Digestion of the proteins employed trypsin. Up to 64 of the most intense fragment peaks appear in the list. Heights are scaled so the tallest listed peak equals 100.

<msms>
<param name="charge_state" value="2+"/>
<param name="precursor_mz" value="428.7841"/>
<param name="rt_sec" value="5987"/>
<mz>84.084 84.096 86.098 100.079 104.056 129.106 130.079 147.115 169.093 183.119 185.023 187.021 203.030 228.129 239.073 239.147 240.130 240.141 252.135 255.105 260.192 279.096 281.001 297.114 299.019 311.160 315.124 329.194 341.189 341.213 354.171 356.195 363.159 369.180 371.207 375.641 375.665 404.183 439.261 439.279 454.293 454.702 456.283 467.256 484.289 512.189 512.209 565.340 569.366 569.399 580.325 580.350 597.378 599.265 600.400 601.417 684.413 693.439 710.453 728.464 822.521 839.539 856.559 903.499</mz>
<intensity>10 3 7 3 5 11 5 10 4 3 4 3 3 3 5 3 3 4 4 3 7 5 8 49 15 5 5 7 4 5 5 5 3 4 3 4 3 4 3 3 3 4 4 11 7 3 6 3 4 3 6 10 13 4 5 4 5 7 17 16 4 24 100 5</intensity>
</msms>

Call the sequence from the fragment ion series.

Precursor: m/z 428.7841; charge: 2+; neutral mass: 855.554 Da.

y ions, from the C-terminus, starting at water plus a proton (19.018):
y1 147.115: +128.097 = K
y2 260.192: +113.077 = L/I
y ion 600.400: +340.208 = an unread stretch
y ion 728.464: +128.064 = Q
Last y ion to MH+: 128.10 = K

Here is the b series, read from the N-terminus and starting from a proton (1.007):
b ion 371.207: +370.200 = an unread stretch
b ion 484.289: +113.082 = L/I
b ion 597.378: +113.089 = L/I
b ion 710.453: +113.075 = L/I
Delta (MH+ - H2O - last b): 128.10 = K

From b 371.207, y 600.400 and the neutral mass: 114.04 = N

KQNILLK, calculated mass 855.554 Da, is the peptide that was matched. The ladders do not distinguish L from I.

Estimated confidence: 99%
Assignments: {"y(1)": 147.115, "y(2)": 260.192, "y(5)": 600.400, "y(6)": 728.464, "b(3)": 371.207, "b(4)": 484.289, "b(5)": 597.378, "b(6)": 710.453, "b(2)-H2O": 239.147, "b(2)-NH3": 240.130, "b(3)-NH3": 354.171, "b(4)-NH3": 467.256, "b(5)-NH3": 580.350, "b(6)-NH3": 693.439, "prec": 856.559, "internal NIL": 341.213, "internal QNI": 356.195, "immonium L/I": 86.098}